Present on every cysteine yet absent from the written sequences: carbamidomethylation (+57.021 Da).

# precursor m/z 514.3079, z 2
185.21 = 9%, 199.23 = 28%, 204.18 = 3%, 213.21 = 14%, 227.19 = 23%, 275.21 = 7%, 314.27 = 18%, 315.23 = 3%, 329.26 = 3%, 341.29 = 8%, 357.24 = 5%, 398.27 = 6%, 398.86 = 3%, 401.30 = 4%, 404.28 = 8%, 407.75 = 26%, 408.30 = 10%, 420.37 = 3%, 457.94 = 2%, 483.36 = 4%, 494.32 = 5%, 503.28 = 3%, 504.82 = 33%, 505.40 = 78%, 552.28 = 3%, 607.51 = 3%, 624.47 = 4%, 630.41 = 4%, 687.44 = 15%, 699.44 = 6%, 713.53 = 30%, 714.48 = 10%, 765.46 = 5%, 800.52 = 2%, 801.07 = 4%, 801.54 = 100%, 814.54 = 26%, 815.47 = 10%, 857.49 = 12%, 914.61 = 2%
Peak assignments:
| m/z | ion |
|---|---|
| 204.18 | y2 |
| 275.21 | y3 |
| 404.28 | y4 |
| 630.41 | y6 |
| 687.44 | y7 |
| 801.54 | y8 |
| 401.30 | y8 2+ |
| 914.61 | y9 |
| 457.94 | y9 2+ |
| 227.19 | b2 |
| 341.29 | b3 |
| 398.27 | b4 |
| 624.47 | b6 |
| 494.32 | b5-NH3 |
| 607.51 | b6-NH3 |
| 199.23 | a2 |
| 483.36 | a5 |
| 505.40 | parent-H2O 2+ |
Candidate peptides:
- LINGILEAGK - confident, 99%
Theoretical neutral mass: 1026.6073 Da | Cleavages seen: 7 of 9 | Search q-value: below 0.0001 | From protein: glutamate-1-semialdehyde 2,1-aminomutase (AB1Y20_012004, A0AB34IPD1) | Observed mass: 1026.601 Da

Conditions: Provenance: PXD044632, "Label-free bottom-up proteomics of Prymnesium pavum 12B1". The material is from Prymnesium parvum. Sample details: strain: 12B1; material: lyophilized cell pellet; extract: tryptic peptides (urea/SDS lysate). Proteins were proteolysed with trypsin. Instrument and fragmentation method: Orbitrap Fusion, CID. Expect fragment mass errors of up to 0.5 m/z.